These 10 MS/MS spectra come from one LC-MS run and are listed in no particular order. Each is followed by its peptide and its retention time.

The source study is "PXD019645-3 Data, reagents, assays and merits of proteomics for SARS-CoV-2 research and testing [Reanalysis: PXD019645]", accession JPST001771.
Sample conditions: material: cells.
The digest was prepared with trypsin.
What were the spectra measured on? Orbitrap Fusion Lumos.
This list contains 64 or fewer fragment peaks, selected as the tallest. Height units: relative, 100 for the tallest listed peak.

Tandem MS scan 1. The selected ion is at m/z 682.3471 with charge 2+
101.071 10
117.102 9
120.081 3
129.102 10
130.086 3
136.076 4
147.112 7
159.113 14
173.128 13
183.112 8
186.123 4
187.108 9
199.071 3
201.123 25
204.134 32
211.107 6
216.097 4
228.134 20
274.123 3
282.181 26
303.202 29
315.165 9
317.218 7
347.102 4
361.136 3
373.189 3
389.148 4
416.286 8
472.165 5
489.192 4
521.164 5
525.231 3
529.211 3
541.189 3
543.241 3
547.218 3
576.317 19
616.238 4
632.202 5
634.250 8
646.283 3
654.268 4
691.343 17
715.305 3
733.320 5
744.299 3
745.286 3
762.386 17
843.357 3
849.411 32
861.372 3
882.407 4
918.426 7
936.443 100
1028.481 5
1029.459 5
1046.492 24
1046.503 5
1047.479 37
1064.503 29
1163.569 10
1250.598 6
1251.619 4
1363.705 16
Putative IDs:
1) LSVQSSADC(cam)IVGK	99%
Fragment assignments: 101.071 Q immonium, 129.102 y1-H2O, 130.086 y1-NH3, 147.112 y1, 173.128 a2, 183.112 b2-H2O, 186.123 y2-H2O, 187.108 y2-NH3, 201.123 b2, 204.134 y2, 216.097 internal QS, 228.134 internal VQ, 274.123 internal C(cam)I, 282.181 b3-H2O, 303.202 y3, 315.165 internal SVQ, 347.102 internal ADC(cam), 361.136 internal SSAD, 373.189 internal C(cam)IV, 389.148 internal DC(cam)I, 416.286 y4, 576.317 y5, 691.343 y6, 762.386 y7, 849.411 y8, 918.426 y9-H2O, 936.443 y9, 1046.492 y10-H2O, 1047.479 y10-NH3, 1064.503 y10, 1163.569 y11, 1250.598 y12
Recorded at 8.4 min

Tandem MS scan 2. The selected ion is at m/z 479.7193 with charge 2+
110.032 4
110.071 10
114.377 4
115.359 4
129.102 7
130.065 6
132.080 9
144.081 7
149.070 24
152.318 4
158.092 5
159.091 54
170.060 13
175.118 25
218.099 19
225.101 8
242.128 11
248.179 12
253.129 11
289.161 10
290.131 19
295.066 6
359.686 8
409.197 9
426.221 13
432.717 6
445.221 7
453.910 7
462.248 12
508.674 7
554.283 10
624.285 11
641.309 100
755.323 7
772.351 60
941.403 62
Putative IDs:
1) WMSQHNR	99%
Fragment assignments: 110.071 H immonium, 158.092 y1-NH3, 159.091 W immonium, 175.118 y1, 289.161 y2, 290.131 a2, 409.197 y3-NH3, 426.221 y3, 554.283 y4, 624.285 y5-NH3, 641.309 y5, 755.323 y6-NH3, 772.351 y6
Recorded at 2.5 min

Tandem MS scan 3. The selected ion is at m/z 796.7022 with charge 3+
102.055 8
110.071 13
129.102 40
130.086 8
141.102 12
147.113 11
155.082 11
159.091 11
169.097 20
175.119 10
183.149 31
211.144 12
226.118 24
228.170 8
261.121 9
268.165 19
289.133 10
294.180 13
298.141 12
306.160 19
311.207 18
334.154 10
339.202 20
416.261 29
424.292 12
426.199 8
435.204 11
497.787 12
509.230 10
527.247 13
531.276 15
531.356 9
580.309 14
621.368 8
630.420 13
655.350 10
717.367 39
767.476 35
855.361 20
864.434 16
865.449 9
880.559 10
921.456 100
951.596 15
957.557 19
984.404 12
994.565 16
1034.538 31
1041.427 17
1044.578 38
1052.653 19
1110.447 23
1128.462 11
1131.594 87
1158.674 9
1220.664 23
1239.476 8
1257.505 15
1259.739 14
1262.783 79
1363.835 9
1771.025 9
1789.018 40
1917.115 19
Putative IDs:
1) VTIHEC(cam)DEGSEPLGFWDALGR	99%
Fragment assignments: 102.055 E immonium, 110.071 H immonium, 159.091 W immonium, 175.119 y1, 268.165 internal PLG, 416.261 y4, 580.309 b5, 717.367 y6, 855.361 b7, 864.434 y7, 921.456 y8, 984.404 b8, 1034.538 y9, 1041.427 b9, 1110.447 b10-H2O, 1128.462 b10, 1131.594 y10, 1257.505 b11
Recorded at 13.4 min

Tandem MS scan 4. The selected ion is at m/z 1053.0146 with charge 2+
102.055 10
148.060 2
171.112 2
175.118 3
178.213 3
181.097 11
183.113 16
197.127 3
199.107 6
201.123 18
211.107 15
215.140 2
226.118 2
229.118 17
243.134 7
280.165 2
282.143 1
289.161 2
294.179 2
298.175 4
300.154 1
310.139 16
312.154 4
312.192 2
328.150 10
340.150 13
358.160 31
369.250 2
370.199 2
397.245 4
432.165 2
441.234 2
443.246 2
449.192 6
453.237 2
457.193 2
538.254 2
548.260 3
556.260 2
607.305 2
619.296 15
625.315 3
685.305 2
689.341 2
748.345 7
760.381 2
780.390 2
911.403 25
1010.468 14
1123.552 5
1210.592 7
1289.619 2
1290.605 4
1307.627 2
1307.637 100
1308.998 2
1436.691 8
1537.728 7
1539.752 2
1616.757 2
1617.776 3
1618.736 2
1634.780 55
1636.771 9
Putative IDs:
1) EVELPTEPSLVYEAVC(cam)NR	99%
Fragment assignments: 102.055 a1, 171.112 internal AV, 175.118 y1, 181.097 internal PT-H2O, 199.107 internal PT, 201.123 a2, 211.107 b2-H2O, 215.140 internal EL-CO, 229.118 b2, 243.134 internal EL, 280.165 internal PSL-H2O, 282.143 internal EAV-H2O, 289.161 y2, 294.179 internal LPT-H2O, 298.175 internal PSL, 300.154 internal EAV, 310.139 internal PTE-H2O, 312.192 internal LPT, 328.150 internal PTE, 340.150 b3-H2O, 358.160 b3, 397.245 internal PSLV, 432.165 y3-NH3, 441.234 internal ELPT, 449.192 y3, 453.237 b4-H2O, 548.260 y4, 619.296 y5, 625.315 internal PTEPSL, 748.345 y6, 911.403 y7, 1010.468 y8, 1123.552 y9, 1210.592 y10, 1289.619 y11-H2O, 1290.605 y11-NH3, 1307.637 y11, 1436.691 y12, 1537.728 y13, 1539.752 b14-H2O, 1616.757 y14-H2O, 1634.780 y14
Recorded at 14.3 min

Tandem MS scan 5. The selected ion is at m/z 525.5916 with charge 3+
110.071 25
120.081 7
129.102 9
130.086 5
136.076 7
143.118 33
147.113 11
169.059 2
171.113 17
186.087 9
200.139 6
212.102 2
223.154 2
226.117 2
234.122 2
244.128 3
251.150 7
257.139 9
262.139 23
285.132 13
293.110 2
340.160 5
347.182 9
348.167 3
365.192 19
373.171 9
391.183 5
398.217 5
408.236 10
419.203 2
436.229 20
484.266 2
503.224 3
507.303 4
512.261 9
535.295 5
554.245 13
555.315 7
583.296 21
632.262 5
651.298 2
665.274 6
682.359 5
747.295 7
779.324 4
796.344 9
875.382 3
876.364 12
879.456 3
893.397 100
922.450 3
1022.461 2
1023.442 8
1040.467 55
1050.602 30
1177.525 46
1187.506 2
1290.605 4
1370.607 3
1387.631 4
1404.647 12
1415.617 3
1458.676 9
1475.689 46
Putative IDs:
1) VANLHFPNQYEDK	99%
Fragment assignments: 110.071 H immonium, 120.081 F immonium, 129.102 y1-H2O, 130.086 y1-NH3, 136.076 Y immonium, 143.118 a2, 147.113 y1, 171.113 b2, 186.087 internal AN, 212.102 internal PN, 223.154 internal LH-CO, 244.128 y2-H2O, 251.150 internal LH, 257.139 internal HF-CO, 262.139 y2, 285.132 internal HF, 293.110 internal YE, 340.160 internal PNQ, 365.192 internal NLH, 373.171 y3-H2O, 391.183 y3, 398.217 internal LHF, 436.229 internal ANLH, 503.224 internal PNQY, 507.303 a5, 512.261 internal NLHF, 535.295 b5, 554.245 y4, 632.262 internal PNQYE, 665.274 y5-NH3, 682.359 b6, 747.295 internal PNQYED, 779.324 y6-NH3, 796.344 y6, 875.382 y7-H2O, 876.364 y7-NH3, 893.397 y7, 1022.461 y8-H2O, 1023.442 y8-NH3, 1040.467 y8, 1177.525 y9, 1290.605 y10, 1387.631 y11-NH3, 1404.647 y11, 1475.689 y12
Recorded at 7.5 min

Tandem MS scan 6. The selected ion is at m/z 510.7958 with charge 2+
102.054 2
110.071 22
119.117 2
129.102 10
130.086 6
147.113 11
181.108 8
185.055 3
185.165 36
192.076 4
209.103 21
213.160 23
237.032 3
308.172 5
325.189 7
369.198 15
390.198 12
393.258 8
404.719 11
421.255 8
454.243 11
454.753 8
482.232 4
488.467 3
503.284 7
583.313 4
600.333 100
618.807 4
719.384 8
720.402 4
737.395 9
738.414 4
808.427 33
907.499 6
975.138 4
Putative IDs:
1) IVAHPLNEK	99%
Fragment assignments: 102.054 E immonium, 110.071 H immonium, 129.102 y1-H2O, 130.086 y1-NH3, 147.113 y1, 181.108 internal AH-CO, 185.165 a2, 209.103 internal AH, 213.160 b2, 308.172 internal VAH, 325.189 internal PLN, 369.198 y6++, 390.198 y3, 393.258 a4, 404.719 y7++, 421.255 b4, 503.284 y4, 583.313 y5-NH3, 600.333 y5, 719.384 y6-H2O, 737.395 y6, 808.427 y7, 907.499 y8
Recorded at 3.4 min

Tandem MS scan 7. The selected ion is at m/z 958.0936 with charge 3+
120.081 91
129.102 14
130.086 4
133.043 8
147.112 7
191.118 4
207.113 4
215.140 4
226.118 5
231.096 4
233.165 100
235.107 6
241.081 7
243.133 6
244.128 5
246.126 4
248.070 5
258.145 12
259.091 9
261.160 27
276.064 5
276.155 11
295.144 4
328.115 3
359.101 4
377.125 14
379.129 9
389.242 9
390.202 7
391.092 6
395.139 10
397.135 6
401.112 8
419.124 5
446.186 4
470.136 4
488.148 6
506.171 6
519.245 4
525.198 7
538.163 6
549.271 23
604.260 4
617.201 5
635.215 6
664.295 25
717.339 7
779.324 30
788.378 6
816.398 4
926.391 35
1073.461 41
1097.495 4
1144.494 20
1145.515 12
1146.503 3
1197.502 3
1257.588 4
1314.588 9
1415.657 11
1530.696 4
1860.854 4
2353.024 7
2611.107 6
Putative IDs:
1) FIEEC(cam)SFVSDKDTGLAFFDDC(cam)IEK	99%
Fragment assignments: 120.081 F immonium, 129.102 y1-H2O, 130.086 y1-NH3, 133.043 C(cam) immonium, 147.112 y1, 207.113 internal SF-CO, 215.140 internal IE-CO, 231.096 internal EE-CO, 233.165 a2, 235.107 internal SF, 241.081 internal EE-H2O, 243.133 internal IE, 244.128 internal DK, 248.070 internal C(cam)S, 258.145 y2-H2O, 259.091 internal EE, 261.160 b2, 276.064 internal DC(cam), 276.155 y2, 295.144 internal FF, 377.125 internal C(cam)SF-H2O, 389.242 y3, 390.202 b3, 391.092 internal DDC(cam), 395.139 internal C(cam)SF, 401.112 internal EEC(cam)-H2O, 419.124 internal EEC(cam), 446.186 internal SDKD, 519.245 b4, 525.198 internal FFDD, 538.163 internal FDDC(cam), 549.271 y4, 664.295 y5, 779.324 y6, 926.391 y7, 1073.461 y8, 1097.495 y19++, 1144.494 y9, 1257.588 y10, 1314.588 y11, 1415.657 y12, 1530.696 y13, 1860.854 y16
Recorded at 14.5 min

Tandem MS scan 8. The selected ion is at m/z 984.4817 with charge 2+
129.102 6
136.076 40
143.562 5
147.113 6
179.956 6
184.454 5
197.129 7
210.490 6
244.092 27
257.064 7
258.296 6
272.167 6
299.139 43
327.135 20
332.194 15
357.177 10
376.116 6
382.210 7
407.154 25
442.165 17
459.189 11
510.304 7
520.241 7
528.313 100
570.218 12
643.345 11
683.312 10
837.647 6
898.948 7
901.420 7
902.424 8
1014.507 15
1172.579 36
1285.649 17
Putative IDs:
1) YYDQIISALEEDPVGQK	99%
Fragment assignments: 129.102 y1-H2O, 136.076 Y immonium, 147.113 y1, 197.129 internal PV, 244.092 internal DQ, 299.139 a2, 327.135 b2, 332.194 y3, 357.177 internal DQI, 382.210 internal PVGQ, 407.154 internal YDQ, 442.165 b3, 520.241 internal YDQI, 528.313 y5, 570.218 b4, 643.345 y6, 683.312 b5, 901.420 y8, 1014.507 y9, 1172.579 y11, 1285.649 y12
Recorded at 14.4 min

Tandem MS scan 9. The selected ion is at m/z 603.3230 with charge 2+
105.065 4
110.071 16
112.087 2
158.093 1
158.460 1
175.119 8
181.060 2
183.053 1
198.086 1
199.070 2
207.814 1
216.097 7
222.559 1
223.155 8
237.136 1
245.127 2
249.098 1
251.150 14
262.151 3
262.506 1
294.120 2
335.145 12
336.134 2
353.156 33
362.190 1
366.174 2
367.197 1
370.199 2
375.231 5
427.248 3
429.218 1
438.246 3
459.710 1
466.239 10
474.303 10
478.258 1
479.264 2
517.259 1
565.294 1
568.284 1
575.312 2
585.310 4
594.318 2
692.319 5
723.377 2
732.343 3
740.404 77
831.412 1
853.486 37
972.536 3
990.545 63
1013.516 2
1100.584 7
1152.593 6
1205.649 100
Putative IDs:
1) SQHLHEVLSR	99%
Fragment assignments: 110.071 H immonium, 112.087 R-NH3 immonium, 158.093 y1-NH3, 175.119 y1, 198.086 b2-H2O, 199.070 b2-NH3, 216.097 b2, 223.155 internal HL-CO, 245.127 y2-NH3, 251.150 internal HL, 262.151 y2, 335.145 b3-H2O, 336.134 b3-NH3, 353.156 b3, 362.190 y6-NH3++, 366.174 internal HEV, 375.231 y3, 427.248 y7++, 438.246 a4, 466.239 b4, 474.303 y4, 479.264 internal LHEV, 594.318 p-H2O++, 723.377 y6-NH3, 732.343 b6, 740.404 y6, 831.412 b7, 853.486 y7, 972.536 y8-H2O, 990.545 y8, 1013.516 b9-H2O, 1100.584 y9-H2O
Recorded at 3.3 min

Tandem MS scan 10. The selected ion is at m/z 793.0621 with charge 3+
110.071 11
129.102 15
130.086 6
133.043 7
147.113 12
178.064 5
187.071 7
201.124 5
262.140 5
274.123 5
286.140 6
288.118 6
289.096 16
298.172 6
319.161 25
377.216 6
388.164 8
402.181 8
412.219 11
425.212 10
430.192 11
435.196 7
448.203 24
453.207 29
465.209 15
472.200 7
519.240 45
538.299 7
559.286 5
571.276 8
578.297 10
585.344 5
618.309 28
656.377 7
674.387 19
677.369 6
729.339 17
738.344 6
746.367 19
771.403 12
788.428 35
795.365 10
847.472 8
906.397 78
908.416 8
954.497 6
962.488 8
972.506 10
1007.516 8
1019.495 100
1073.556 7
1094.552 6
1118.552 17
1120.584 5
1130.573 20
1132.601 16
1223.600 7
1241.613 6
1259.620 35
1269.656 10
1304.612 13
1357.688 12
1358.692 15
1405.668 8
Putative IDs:
1) KTFPTVNPSTGEVIC(cam)QVAEGDK	99%
Fragment assignments: 129.102 y1-H2O, 130.086 y1-NH3, 133.043 C(cam) immonium, 147.113 y1, 187.071 internal GE, 201.124 internal TV, 262.140 y2, 274.123 internal IC(cam), 286.140 internal PST, 288.118 internal TGE, 289.096 internal C(cam)Q, 319.161 y3, 377.216 b3, 388.164 internal C(cam)QV, 402.181 internal IC(cam)Q, 412.219 internal PTVN, 430.192 y4-H2O, 448.203 y4, 472.200 internal PSTGE, 519.240 y5, 618.309 y6, 656.377 b6-H2O, 674.387 b6, 729.339 y7-NH3, 746.367 y7, 771.403 b7-NH3, 788.428 b7, 906.397 y8, 954.497 b9-H2O, 972.506 b9, 1073.556 b10, 1118.552 y10, 1130.573 b11, 1241.613 b12-H2O, 1259.620 b12, 1304.612 y12, 1358.692 b13, 1405.668 y13
Recorded at 10.4 min